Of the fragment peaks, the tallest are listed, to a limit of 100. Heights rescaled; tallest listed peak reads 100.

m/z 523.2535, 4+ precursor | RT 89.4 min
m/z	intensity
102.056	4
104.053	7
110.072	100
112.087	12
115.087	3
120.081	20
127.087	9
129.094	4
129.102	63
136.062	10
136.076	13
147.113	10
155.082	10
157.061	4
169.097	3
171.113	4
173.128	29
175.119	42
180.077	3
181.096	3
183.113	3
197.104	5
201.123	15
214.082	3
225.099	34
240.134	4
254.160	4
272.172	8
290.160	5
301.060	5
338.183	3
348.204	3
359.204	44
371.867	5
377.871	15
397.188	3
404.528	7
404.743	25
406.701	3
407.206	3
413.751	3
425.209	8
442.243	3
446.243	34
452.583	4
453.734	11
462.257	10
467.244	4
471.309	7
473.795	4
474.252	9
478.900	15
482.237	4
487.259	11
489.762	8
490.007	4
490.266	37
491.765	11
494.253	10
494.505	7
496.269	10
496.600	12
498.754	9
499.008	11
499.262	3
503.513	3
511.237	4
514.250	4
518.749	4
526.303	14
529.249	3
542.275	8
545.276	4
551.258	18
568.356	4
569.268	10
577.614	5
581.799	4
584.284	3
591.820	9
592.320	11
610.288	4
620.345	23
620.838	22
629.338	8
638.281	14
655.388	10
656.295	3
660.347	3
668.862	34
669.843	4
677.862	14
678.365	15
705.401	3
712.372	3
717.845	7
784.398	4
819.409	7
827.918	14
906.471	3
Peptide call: HSLSGSSPGMKDIPRT(+79.97)PSR
Probability correct: 0.98
Mods: phosphorylation on T16
Formula: C83H141N28O31PS
Monoisotopic mass: 2088.9776 Da
Precursor mass error: +3.5 ppm
Explained intensity: 55%
Cleavages seen: 12 of 18
From protein: Serine/arginine repetitive matrix protein 2 (SRRM2, Q9UQ35)
Protein positions: 1457-1475
Taxon: Homo sapiens
Fragment assignments:
* 110.072 = H immonium
* 359.204 = y_3
* 175.119 = y_1
* 668.862 = y_12-98^2
* 225.099 = b_2
* 173.128 = int SL-28
* 404.743 = y_7-98^2
* 620.345 = y_11-98^2
* 551.258 = b_6-18
* 478.900 = y_12^3
* 201.123 = int SL
* 638.281 = b_7-18
* 827.918 = y_16-98^2
* 526.303 = y_9-98^2
* 112.087 = R-17 immonium
* 499.008 = prec-98^4 isotope
* 592.320 = y_10-98^2 isotope
* 453.734 = y_7^2
* 569.268 = b_6
* 155.082 = int PG
* 462.257 = y_8-98^2
* 591.820 = y_10-98^2
* 498.754 = prec-98^4
* 127.087 = int PG-28
* 425.209 = b_4
* 104.053 = M immonium
* 717.845 = y_12^2
* 197.104 = a_2
* 482.237 = b_5
* 511.237 = y_8^2
* 784.398 = y_15-98^2
* 610.288 = b_17^3
* 254.160 = int PR
* 518.749 = prec-18^4
* 348.204 = y_6-98^2
* 442.243 = y_4-98
* 183.113 = int SL-18
* 407.206 = b_4-18
* 712.372 = y_13-98^2
* 906.471 = y_7
* 499.262 = prec-98^4 2nd isotope
* 656.295 = b_7
* 338.183 = b_3
* 397.188 = y_6^2

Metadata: Sample source (organism): Homo sapiens. Cells lysed in guanidine HCl, trypsin digested, desalted on C18, phosphopeptides enriched by Fe3+-IMAC; nanoLC 3.5 h gradient on C18, Q Exactive Plus, data-dependent HCD, label-free. Proteins were cut into peptides with trypsin. Acquisition: HCD on Q Exactive Plus.